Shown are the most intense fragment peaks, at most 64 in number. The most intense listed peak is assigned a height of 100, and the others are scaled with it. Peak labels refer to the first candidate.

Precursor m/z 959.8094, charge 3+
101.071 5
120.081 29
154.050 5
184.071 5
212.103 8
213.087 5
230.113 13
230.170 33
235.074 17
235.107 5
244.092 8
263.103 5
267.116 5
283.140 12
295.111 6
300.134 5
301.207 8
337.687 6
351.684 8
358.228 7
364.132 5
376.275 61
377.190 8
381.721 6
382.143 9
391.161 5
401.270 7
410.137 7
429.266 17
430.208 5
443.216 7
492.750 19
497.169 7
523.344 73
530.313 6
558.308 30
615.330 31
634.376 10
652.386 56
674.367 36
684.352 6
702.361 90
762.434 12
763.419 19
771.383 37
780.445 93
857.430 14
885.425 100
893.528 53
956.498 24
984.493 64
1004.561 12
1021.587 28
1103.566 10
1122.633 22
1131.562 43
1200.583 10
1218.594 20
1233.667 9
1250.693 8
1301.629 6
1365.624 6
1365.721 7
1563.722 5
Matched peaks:
  376.275 y_1
  523.344 y_2
  652.386 y_3
  780.445 y_4
  893.528 y_5
  1021.587 y_6
  1122.633 y_7
  1250.693 y_8
  1365.721 y_9
  301.207 b_1
  358.228 b_2
  429.266 b_3
  558.308 b_4
  615.330 b_5
  702.361 b_6
  771.383 b_7
  885.425 b_8
  984.493 b_9
  1131.562 b_10
  1218.594 b_11
  1365.624 b_12
  634.376 y_3-H2O
  762.434 y_4-H2O
  763.419 y_4-NH3
  381.721 y_4-H2O++
  1004.561 y_6-NH3
  1233.667 y_8-NH3
  684.352 b_6-H2O
  1200.583 b_11-H2O
  1301.629 b_12-CH4SO
  1563.722 b_14-CH4SO
  401.270 a_3
  530.313 a_4
  674.367 a_6
  857.430 a_8
  956.498 a_9
  1103.566 a_10
  184.071 int S(-18.01)N
  212.103 int QT-H2O
  230.113 int QT
  235.074 int SM(+15.99)
  235.107 int FS
  244.092 int DQ
  263.103 int FD
  267.116 int M(+15.99)F-CO
  283.140 int S(-18.01)NV
  295.111 int M(+15.99)F
  364.132 int FSM(+15.99)-H2O
  382.143 int FSM(+15.99)
  391.161 int FDQ
  410.137 int M(+15.99)FD
  430.208 int S(-18.01)NVF
  497.169 int SM(+15.99)FD
  101.071 immonium Q
  120.081 immonium F
  230.170 cleaved tag
Peptide call: (+229.16)-AGAEGSS(-18.01)NVFSM(+15.99)FDQTQIQEFK(+229.16) [fairly confident, 90%]
Mods: a TMT 6/10/11-plex tag on the N-terminus, dehydration on S7, oxidation on M12 and a TMT 6/10/11-plex tag on K22; Elemental formula: C121[13C]8H195N29[15N]2O41S; Monoisotopic mass: 2876.4057 Da; Backbone bonds with an ion: 21 of 21; Protein's organism: Mus musculus; Observed mass: 2876.406 Da

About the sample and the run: In terms of species, the sample is from Mus musculus. The sample: strain: C57BL/6J; material: quadriceps muscle; extract: TiO2 phosphopeptide enrichment (acetyl-lysine flow-through); sex: female; mixed groups: young, aged, aged + Corylin, pooled reference. Digestion was done with trypsin. Instrument | Orbitrap Fusion Lumos.